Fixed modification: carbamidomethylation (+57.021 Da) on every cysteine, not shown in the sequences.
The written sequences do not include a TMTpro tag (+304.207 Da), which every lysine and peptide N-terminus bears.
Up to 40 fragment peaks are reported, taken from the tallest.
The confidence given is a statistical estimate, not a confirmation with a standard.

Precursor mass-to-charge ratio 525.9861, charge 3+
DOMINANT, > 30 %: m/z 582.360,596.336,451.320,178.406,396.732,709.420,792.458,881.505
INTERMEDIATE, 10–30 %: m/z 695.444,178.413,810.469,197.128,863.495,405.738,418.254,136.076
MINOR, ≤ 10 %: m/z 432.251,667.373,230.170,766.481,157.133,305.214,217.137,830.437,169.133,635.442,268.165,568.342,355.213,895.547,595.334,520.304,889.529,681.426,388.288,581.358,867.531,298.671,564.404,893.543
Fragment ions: {"451.320": "y1", "582.360": "y2", "695.444": "y3", "766.481": "y4", "867.531": "y5", "596.336": "b3", "709.420": "b4", "810.469": "b5", "881.505": "b6", "792.458": "b5-H2O", "863.495": "b6-H2O", "568.342": "a3", "681.426": "a4", "136.076": "imm Y", "305.214": "tag ion"}
Candidate peptides:
- GYALTAIMK: fairly high
- GYALTALMK: very low
Modifications: only the fixed ones
Calculated mass: 1574.9351 Da
Precursor error: +0.8 ppm
Bond coverage: 6 of 8
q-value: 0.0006
Order not fixed by the main ion series: G1-A3

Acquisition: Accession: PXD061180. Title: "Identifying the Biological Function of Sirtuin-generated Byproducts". The sample analysed here came from Homo sapiens. Recorded for this sample: strain: HCT116; material: cell lysate; extract: soluble fraction after 48-58 °C heat gradient; multiplexed treatments: water control, O-acetyl-ADP-ribose, ADP-ribose, nicotinamide, NAD, AMP (1 mM each). The proteins had been digested by trypsin. Mass spectrometer: Orbitrap Fusion Lumos. Fragmentation method: HCD.